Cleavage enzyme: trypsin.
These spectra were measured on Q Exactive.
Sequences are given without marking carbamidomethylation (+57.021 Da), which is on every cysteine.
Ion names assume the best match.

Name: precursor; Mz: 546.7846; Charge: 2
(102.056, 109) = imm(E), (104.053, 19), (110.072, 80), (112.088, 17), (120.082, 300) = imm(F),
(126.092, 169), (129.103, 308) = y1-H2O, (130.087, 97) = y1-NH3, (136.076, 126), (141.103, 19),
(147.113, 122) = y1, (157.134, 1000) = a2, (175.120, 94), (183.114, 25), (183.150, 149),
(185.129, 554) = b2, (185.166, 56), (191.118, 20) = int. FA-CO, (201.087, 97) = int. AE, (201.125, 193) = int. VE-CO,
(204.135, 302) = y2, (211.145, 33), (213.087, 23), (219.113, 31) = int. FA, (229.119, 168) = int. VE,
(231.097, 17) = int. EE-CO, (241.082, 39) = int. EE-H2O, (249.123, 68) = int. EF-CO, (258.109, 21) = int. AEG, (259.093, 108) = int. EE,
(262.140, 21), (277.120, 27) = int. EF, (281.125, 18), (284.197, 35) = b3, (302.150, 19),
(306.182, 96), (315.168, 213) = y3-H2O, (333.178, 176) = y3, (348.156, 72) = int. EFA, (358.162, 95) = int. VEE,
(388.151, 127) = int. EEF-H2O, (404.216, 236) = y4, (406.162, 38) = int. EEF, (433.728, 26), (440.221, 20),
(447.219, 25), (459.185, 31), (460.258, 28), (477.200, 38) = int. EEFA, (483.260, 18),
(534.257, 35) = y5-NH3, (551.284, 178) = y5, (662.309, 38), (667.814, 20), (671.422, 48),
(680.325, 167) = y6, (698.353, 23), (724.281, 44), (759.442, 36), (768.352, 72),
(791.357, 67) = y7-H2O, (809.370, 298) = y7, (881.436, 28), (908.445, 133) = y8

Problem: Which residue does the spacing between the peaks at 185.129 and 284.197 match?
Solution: The gap is 99.068, which matches valine (V), residue mass 99.068.

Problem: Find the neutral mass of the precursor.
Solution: The m/z less the proton mass (1.00728), all multiplied by 2, is 1091.555 Da.

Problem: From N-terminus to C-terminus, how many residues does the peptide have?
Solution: 10 amino acid residues.

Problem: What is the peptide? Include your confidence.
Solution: ALVEEFAEGK
Probability correct: 99%

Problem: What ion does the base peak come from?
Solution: m/z 157.134: a2, the first 2 residues (AL), charge 1+, minus CO.

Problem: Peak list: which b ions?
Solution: b2 and b3.

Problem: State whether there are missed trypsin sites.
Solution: None were missed.